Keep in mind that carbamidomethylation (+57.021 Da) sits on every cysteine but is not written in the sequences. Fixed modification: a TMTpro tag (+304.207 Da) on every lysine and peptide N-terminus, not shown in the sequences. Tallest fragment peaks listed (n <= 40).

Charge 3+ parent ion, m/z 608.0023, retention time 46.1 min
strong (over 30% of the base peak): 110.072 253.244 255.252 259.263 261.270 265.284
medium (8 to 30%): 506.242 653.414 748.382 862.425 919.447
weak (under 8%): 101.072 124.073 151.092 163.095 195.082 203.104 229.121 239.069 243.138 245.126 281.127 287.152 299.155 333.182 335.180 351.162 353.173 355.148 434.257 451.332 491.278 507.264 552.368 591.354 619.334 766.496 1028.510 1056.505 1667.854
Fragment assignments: {"552.368": "y(2)", "653.414": "y(3)", "766.496": "y(4)", "434.257": "b(1)", "491.278": "b(2)", "619.334": "b(3)", "748.382": "b(4)", "862.425": "b(5)", "919.447": "b(6)", "1056.505": "b(7)", "1028.510": "a(7)", "101.072": "imm Q", "110.072": "imm H"}
Candidates:
- EGQENGHITTK, probability 0.99
Mods: only the fixed ones; Theoretical neutral mass: 1820.9878 Da; Error: -1.5 ppm; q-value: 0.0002; Organism: Cricetulus griseus

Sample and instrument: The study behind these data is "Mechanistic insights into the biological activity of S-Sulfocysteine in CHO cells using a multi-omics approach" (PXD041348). Organism: Cricetulus griseus. Sample conditions: run type: fraction series; strain: CHO-K1 GS; material: cells; extract: tryptic peptides, high pH reversed-phase fraction; fraction: fraction 2. Enzyme used for proteolysis: trypsin. What were the spectra measured on? timsTOF Pro.